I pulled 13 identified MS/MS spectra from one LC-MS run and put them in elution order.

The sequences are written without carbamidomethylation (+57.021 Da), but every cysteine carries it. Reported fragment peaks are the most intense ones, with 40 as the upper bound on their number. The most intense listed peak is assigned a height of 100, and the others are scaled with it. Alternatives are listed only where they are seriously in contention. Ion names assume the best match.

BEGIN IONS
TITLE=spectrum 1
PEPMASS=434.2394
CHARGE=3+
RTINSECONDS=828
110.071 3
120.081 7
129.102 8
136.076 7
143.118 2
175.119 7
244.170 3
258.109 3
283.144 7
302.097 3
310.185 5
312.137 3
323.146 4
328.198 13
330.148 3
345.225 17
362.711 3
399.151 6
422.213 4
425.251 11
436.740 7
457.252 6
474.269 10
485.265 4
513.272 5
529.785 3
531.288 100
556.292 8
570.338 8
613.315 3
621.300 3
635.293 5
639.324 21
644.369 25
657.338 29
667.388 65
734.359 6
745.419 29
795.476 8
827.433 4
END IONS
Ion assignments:
| m/z | ion |
|---|---|
| 175.119 | y1 |
| 345.225 | y3 |
| 474.269 | y4 |
| 531.288 | y5 |
| 644.369 | y6 |
| 745.419 | y7 |
| 328.198 | b3 |
| 425.251 | b4 |
| 556.292 | b5 |
| 657.338 | b6 |
| 310.185 | b3-H2O |
| 639.324 | b6-H2O |
| 258.109 | int(GEA) |
| 312.137 | int(PMT-H2O) |
| 330.148 | int(PMT) |
Sequence: KAQPMTLGEAVR
Match confidence: secure, 99%
Monoisotopic mass: 1299.6969 Da | Order taken from the database: K1-Q3, A10-V11

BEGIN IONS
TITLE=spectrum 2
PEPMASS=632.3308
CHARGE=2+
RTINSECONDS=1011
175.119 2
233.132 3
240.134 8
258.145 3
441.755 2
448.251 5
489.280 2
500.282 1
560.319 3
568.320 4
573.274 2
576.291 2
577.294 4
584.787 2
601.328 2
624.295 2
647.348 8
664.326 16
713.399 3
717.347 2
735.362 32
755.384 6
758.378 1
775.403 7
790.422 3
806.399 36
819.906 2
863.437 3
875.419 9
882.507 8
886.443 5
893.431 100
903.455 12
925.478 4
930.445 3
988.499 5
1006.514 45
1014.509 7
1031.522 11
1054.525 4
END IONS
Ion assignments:
| m/z | ion |
|---|---|
| 175.119 | y1 |
| 448.251 | y4 |
| 577.294 | y5 |
| 664.326 | y6 |
| 735.362 | y7 |
| 806.399 | y8 |
| 893.431 | y9 |
| 1006.514 | y10 |
| 258.145 | b3 |
| 717.347 | y7-H2O |
| 875.419 | y9-H2O |
| 988.499 | y10-H2O |
| 240.134 | b3-H2O |
Sequence: GTVLSAASESVSR
Match confidence: secure, 99%
Monoisotopic mass: 1262.6466 Da | Order taken from the database: G1-V3, S10-S12

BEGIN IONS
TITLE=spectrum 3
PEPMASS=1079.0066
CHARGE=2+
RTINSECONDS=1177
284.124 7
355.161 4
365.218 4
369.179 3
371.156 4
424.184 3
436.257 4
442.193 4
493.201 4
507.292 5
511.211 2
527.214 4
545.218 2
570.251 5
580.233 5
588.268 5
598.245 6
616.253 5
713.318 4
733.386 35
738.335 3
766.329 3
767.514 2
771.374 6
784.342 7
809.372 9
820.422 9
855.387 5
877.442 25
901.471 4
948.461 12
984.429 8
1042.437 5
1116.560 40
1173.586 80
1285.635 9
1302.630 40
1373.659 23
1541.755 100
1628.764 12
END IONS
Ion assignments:
| m/z | ion |
|---|---|
| 365.218 | y3 |
| 436.257 | y4 |
| 507.292 | y5 |
| 733.386 | y7 |
| 820.422 | y8 |
| 877.442 | y9 |
| 948.461 | y10 |
| 1116.560 | y12 |
| 1173.586 | y13 |
| 1302.630 | y14 |
| 1373.659 | y15 |
| 1541.755 | y17 |
| 771.374 | y17^2 |
| 1628.764 | y18 |
| 355.161 | b4 |
| 442.193 | b5 |
| 616.253 | b7 |
| 713.318 | b8 |
| 784.342 | b9 |
| 855.387 | b10 |
| 984.429 | b11 |
| 424.184 | b5-H2O |
| 511.211 | b6-H2O |
| 598.245 | b7-H2O |
| 766.329 | b9-H2O |
| 284.124 | int(PAD) |
| 369.179 | int(PAAE) |
| 371.156 | int(PADS) |
| 545.218 | int(PADSSS) |
Sequence: APADSSSPAAEGPAAGSPEAAFAK
Match confidence: secure, 99%
Monoisotopic mass: 2156.0022 Da | Order taken from the database: A1-D4, P13-A14, P18-E19, F22-K24

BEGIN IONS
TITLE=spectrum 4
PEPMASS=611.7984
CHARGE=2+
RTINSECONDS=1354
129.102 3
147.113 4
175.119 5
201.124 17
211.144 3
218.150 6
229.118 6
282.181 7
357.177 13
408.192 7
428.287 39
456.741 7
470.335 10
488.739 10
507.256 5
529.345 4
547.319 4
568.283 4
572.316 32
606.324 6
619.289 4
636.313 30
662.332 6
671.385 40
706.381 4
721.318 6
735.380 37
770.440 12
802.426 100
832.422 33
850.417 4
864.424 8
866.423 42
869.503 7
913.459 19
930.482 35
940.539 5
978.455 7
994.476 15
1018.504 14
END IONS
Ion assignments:
| m/z | ion |
|---|---|
| 147.113 | y1 |
| 408.192 | y3 |
| 507.256 | y4 |
| 606.324 | y5 |
| 735.380 | y6 |
| 832.422 | y7 |
| 129.102 | y1-H2O |
| 1018.504 | y9-H2O |
Sequence: ADGFPEVVCTK
Match confidence: probable, 90%
Monoisotopic mass: 1221.5700 Da | Order taken from the database: A1-F4, C9-T10

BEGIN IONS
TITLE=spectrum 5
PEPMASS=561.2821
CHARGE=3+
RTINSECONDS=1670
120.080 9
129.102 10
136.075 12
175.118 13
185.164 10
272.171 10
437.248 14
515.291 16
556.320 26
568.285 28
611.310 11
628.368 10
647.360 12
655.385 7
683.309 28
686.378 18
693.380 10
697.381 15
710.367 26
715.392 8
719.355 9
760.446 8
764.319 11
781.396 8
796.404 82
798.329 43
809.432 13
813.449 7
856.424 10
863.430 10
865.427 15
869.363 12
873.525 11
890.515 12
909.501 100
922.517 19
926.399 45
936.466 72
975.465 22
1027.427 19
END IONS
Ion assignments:
| m/z | ion |
|---|---|
| 175.118 | y1 |
| 437.248 | y3 |
| 568.285 | y4 |
| 683.309 | y5 |
| 798.329 | y6 |
| 869.363 | y7 |
| 926.399 | y8 |
| 1027.427 | y9 |
| 556.320 | b4 |
| 655.385 | b5 |
| 813.449 | b7 |
| 611.310 | y11-H2O^2 |
| 120.080 | b2-H2O^2 |
| 136.075 | Y immonium |
Sequence: KQWIVTGADDMYVR
Match confidence: secure, 99%
Monoisotopic mass: 1680.8294 Da | Order taken from the database: K1-I4, Y12-V13

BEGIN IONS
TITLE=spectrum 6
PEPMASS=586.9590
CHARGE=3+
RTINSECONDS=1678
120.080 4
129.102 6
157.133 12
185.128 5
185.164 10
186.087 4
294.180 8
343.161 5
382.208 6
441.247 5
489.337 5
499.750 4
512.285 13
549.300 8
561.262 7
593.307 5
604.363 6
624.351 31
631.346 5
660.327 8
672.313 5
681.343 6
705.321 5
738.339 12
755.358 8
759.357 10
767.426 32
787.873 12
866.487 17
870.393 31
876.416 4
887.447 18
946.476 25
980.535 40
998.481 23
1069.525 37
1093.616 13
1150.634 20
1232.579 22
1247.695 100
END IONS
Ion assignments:
| m/z | ion |
|---|---|
| 294.180 | y2 |
| 441.247 | y3 |
| 512.285 | y4 |
| 755.358 | y6 |
| 870.393 | y7 |
| 998.481 | y8 |
| 499.750 | y8^2 |
| 1069.525 | y9 |
| 1232.579 | y10 |
| 738.339 | y12^2 |
| 787.873 | y13^2 |
| 185.128 | b2 |
| 129.102 | y1-H2O |
| 672.313 | y11-H2O^2 |
| 157.133 | a2 |
| 343.161 | int(VNE) |
| 120.080 | F immonium |
Sequence: AIVNEYAKDQDAFFK
Match confidence: secure, 99%
Monoisotopic mass: 1757.8625 Da | Order taken from the database: A1-I2, N4-E5, Q10-D11, F14-K15
Likely interfering peptide: VLNANPGINVYDITKK, 3+, precursor 586.99. Ions: y4 489.337, y5 604.363, y6 767.426, y8 980.535, y9 1093.616, y10 1150.634, y11 1247.695

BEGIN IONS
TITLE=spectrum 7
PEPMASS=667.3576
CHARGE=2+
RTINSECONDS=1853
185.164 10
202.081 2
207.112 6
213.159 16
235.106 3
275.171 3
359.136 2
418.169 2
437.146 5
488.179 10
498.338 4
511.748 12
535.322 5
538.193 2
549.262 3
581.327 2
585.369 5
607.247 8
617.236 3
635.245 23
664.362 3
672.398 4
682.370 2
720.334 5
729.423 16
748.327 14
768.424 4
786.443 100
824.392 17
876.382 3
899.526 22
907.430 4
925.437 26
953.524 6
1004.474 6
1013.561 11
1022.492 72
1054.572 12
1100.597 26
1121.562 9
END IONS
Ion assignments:
| m/z | ion |
|---|---|
| 275.171 | y2 |
| 535.322 | y4 |
| 664.362 | y5 |
| 824.392 | y6 |
| 925.437 | y7 |
| 1022.492 | y8 |
| 511.748 | y8^2 |
| 1121.562 | y9 |
| 213.159 | b2 |
| 907.430 | y7-H2O |
| 1004.474 | y8-H2O |
| 185.164 | a2 |
| 359.136 | int(PTC) |
| 437.146 | int(CEF) |
| 488.179 | int(PTCE) |
| 538.193 | int(TCEF) |
| 635.245 | int(PTCEF) |
| 748.327 | int(PTCEFI) |
Sequence: VLVPTCEFIQK
Match confidence: probable, 90%
Monoisotopic mass: 1332.7112 Da | Order taken from the database: V1-L2, F8-I9, Q10-K11

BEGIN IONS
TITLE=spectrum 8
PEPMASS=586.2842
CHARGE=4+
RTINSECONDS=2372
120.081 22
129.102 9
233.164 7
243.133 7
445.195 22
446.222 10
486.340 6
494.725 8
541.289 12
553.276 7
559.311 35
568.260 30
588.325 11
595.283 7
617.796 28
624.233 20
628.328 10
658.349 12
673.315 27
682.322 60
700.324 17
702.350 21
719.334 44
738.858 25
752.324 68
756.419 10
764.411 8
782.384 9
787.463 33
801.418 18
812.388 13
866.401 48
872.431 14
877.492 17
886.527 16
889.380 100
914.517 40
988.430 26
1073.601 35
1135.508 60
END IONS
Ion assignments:
| m/z | ion |
|---|---|
| 624.233 | y5 |
| 752.324 | y6 |
| 889.380 | y7 |
| 445.195 | y7^2 |
| 494.725 | y8^2 |
| 1135.508 | y9 |
| 568.260 | y9^2 |
| 617.796 | y10^2 |
| 682.322 | y11^2 |
| 738.858 | y12^2 |
| 812.388 | y13^2 |
| 595.283 | y14^3 |
| 446.222 | b4 |
| 559.311 | b5 |
| 719.334 | b6 |
| 866.401 | b7 |
| 129.102 | y1-H2O |
| 673.315 | y11-H2O^2 |
| 541.289 | b5-H2O |
| 243.133 | int(IE) |
| 120.081 | F immonium |
Sequence: KTDTLCFIEVFVHKDDCSK
Match confidence: secure, 99%
Monoisotopic mass: 2341.1083 Da | Order taken from the database: K1-T4, D15-K19
Likely interfering peptide: INKGTIEIVSDVIVVR, 3+, precursor 585.68. Ions: y4 486.340, b7 756.419, y7 787.463, y8 886.527

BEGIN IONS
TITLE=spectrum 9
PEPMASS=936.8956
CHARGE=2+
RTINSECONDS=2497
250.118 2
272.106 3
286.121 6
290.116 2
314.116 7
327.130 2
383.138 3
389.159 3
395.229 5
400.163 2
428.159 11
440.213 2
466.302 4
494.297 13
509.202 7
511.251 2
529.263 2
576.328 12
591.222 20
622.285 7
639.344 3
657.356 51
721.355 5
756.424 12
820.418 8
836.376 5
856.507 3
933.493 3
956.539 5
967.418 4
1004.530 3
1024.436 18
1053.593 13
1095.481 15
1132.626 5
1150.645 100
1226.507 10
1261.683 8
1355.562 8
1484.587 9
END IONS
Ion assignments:
| m/z | ion |
|---|---|
| 509.202 | y4 |
| 622.285 | y5 |
| 721.355 | y6 |
| 836.376 | y7 |
| 967.418 | y8 |
| 1024.436 | y9 |
| 1095.481 | y10 |
| 1226.507 | y11 |
| 1355.562 | y12 |
| 1484.587 | y13 |
| 290.116 | b3 |
| 272.106 | b3-H2O |
Sequence: MSAVEEMAGMDVLCSDK
Match confidence: secure, 99%
Monoisotopic mass: 1871.7773 Da | Order taken from the database: M1-A3, C14-K17

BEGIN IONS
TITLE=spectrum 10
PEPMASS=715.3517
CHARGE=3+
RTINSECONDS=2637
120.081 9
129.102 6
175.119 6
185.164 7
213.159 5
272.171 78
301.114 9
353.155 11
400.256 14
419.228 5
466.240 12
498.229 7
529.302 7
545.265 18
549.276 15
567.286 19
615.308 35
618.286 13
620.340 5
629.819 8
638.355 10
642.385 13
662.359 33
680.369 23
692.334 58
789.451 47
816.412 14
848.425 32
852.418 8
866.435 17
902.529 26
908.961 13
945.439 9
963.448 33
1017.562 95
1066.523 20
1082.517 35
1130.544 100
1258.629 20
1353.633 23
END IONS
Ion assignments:
| m/z | ion |
|---|---|
| 175.119 | y1 |
| 272.171 | y2 |
| 545.265 | y5 |
| 692.334 | y6 |
| 848.425 | y8 |
| 963.448 | y9 |
| 353.155 | b3 |
| 466.240 | b4 |
| 567.286 | b5 |
| 680.369 | b6 |
| 1082.517 | b9 |
| 1353.633 | b12 |
| 945.439 | y9-H2O |
| 549.276 | b5-H2O |
| 662.359 | b6-H2O |
| 120.081 | F immonium |
Sequence: SQHITIWTDVDGVFSADPR
Match confidence: secure, 99%
Monoisotopic mass: 2143.0334 Da | Order taken from the database: S1-H3, W7-D9, S15-D17

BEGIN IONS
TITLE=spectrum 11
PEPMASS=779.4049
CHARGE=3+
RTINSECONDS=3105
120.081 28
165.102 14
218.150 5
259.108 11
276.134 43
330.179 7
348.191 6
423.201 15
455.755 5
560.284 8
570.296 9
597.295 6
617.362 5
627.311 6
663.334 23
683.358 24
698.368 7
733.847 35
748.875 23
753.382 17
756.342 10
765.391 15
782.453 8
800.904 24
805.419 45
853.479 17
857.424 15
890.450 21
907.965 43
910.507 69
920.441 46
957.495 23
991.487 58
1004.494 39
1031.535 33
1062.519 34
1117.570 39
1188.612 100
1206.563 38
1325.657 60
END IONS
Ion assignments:
| m/z | ion |
|---|---|
| 218.150 | y2 |
| 753.382 | y7 |
| 890.450 | y8 |
| 1004.494 | y9 |
| 1117.570 | y10 |
| 1188.612 | y11 |
| 1325.657 | y12 |
| 663.334 | y12^2 |
| 765.391 | y14^2 |
| 800.904 | y15^2 |
| 907.965 | y17^2 |
| 957.495 | y18^2 |
| 276.134 | b2 |
| 423.201 | b3 |
| 259.108 | b2-NH3 |
| 330.179 | int(FVT-H2O) |
| 348.191 | int(FVT) |
| 120.081 | F immonium |
Sequence: FQFVTLAGFHALNHGMFSLAK
Match confidence: secure, 99%
Monoisotopic mass: 2335.1936 Da | Order taken from the database: F1-Q2, T5-L6, G8-F9, G15-L19, A20-K21

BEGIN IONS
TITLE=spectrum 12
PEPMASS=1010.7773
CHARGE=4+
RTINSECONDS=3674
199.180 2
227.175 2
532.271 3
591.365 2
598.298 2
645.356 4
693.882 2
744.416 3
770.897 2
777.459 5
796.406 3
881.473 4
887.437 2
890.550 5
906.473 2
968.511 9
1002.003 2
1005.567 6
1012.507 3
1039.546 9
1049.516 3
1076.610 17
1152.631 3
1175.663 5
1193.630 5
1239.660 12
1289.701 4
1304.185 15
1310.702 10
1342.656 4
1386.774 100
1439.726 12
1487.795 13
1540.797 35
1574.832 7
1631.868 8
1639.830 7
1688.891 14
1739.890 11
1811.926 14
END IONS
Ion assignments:
| m/z | ion |
|---|---|
| 532.271 | y5 |
| 645.356 | y6 |
| 744.416 | y7 |
| 881.473 | y8 |
| 968.511 | y9 |
| 1039.546 | y10 |
| 1152.631 | y11 |
| 1239.660 | y12 |
| 1310.702 | y13 |
| 1439.726 | y14 |
| 1540.797 | y15 |
| 770.897 | y15^2 |
| 1811.926 | y18 |
| 906.473 | y18^2 |
| 1304.185 | y26^2 |
| 227.175 | b2 |
| 1639.830 | b33-H2O^2 |
| 199.180 | a2 |
Sequence: LLASAAFDSSVDQKPLSDAVNVATVTEASLASHVIGDVNK
Match confidence: probable, 90%
Monoisotopic mass: 4039.0750 Da | Order taken from the database: A3-K14, P15-V22, A23-V25, G36-K40
Likely interfering peptide: AFLGGSTPNVADLSVFGVLR, 2+, precursor 1010.54. Ions: y7 777.459, y9 1005.567, y10 1076.610, y13 1386.774, y16 1631.868, y17 1688.891

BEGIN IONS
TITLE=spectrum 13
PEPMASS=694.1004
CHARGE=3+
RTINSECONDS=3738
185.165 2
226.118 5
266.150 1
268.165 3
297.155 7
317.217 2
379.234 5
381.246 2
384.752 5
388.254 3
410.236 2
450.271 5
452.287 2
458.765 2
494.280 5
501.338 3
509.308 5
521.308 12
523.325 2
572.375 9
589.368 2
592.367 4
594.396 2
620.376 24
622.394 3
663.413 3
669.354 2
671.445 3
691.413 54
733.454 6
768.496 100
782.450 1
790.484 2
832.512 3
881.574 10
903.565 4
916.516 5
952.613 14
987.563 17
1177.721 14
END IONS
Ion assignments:
| m/z | ion |
|---|---|
| 317.217 | y3 |
| 388.254 | y4 |
| 501.338 | y5 |
| 572.375 | y6 |
| 671.445 | y7 |
| 768.496 | y8 |
| 384.752 | y8^2 |
| 881.574 | y9 |
| 952.613 | y10 |
| 1177.721 | y12 |
| 589.368 | y12^2 |
| 733.454 | b8 |
| 903.565 | b10 |
| 185.165 | a2 |
| 226.118 | int(PQ) |
| 266.150 | int(PPA) |
| 268.165 | int(VAP) |
| 297.155 | int(APQ) |
| 379.234 | int(LPPA) |
| 381.246 | int(AIPV) |
| 410.236 | int(PQAI) |
| 450.271 | int(PPALA) |
| 452.287 | int(PVALA) |
| 509.308 | int(PVALAG) |
| 521.308 | int(PPALAA) |
| 523.325 | int(PALAAV) |
Sequence: VLPPALAAVAPQAIPVALAGLK
Match confidence: probable, 90%
Monoisotopic mass: 2079.2820 Da | Order taken from the database: V1-A8, V9-A10, P11-Q12, G20-K22

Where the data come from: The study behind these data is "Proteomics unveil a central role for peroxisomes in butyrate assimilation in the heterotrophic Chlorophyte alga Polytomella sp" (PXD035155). The sample was obtained from Polytomella sp. SAG 198.80. The study asks which metabolic pathways let the non-photosynthetic green alga Polytomella sp. assimilate butyrate, a volatile fatty acid found in dark fermentation effluents. Cells were grown on acetate or butyrate at 1 gC/L, sampled in exponential phase and compared by label-free quantitative proteomics, with three biological replicates per carbon source. Recorded for this sample: strain: SAG 198.80; material: cells; medium: HBP medium with butyrate (1 gC/L); time: exponential growth phase. Digest: trypsin. Instrument used: Q Exactive HF.